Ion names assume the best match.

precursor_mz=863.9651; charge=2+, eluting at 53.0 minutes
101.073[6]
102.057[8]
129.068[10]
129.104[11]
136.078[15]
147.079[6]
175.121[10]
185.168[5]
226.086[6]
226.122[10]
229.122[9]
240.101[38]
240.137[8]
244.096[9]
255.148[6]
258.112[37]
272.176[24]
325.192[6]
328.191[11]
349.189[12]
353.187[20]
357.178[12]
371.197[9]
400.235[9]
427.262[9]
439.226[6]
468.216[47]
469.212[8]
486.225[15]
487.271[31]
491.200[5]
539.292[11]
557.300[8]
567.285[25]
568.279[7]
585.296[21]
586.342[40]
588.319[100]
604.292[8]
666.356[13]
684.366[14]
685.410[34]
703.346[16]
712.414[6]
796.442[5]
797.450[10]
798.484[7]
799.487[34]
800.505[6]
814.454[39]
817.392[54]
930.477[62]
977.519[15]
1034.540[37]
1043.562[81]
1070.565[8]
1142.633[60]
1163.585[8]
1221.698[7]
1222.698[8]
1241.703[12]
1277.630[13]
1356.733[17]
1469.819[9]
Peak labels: 175.121 y1 | 349.189 y3 | 588.319 y6 | 703.346 y7 | 817.392 y8 | 930.477 y9 | 1043.562 y10 | 1142.633 y11 | 1241.703 y12 | 1356.733 y13 | 1469.819 y14 | 258.112 b2 | 371.197 b3 | 486.225 b4 | 585.296 b5 | 684.366 b6 | 797.450 b7 | 240.101 b2-18 | 353.187 b3-18 | 468.216 b4-18 | 567.285 b5-18 | 666.356 b6-18 | 102.057 a1 | 557.300 a5 | 229.122 int LD | 240.137 int PAA | 328.191 int LDV | 427.262 int LDVV | 101.073 Imm-Q
Proposed sequence: EQLDVVLLNDPAASSR - confident
Elemental formula: C73H123N21O27 | Theoretical neutral mass: 1725.8897 Da | Precursor mass error: +15.0 ppm | Share of listed intensity explained: 61% | Cleavages seen: 11 of 15 | Protein's organism: Brochothrix thermosphacta

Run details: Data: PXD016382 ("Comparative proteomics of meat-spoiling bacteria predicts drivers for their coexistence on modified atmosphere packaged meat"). The sample: material: bacterial cells; medium: meat simulation medium; time: exponential growth phase. The protease used was trypsin. MS instrument: Q Exactive HF-X | fragmentation: HCD.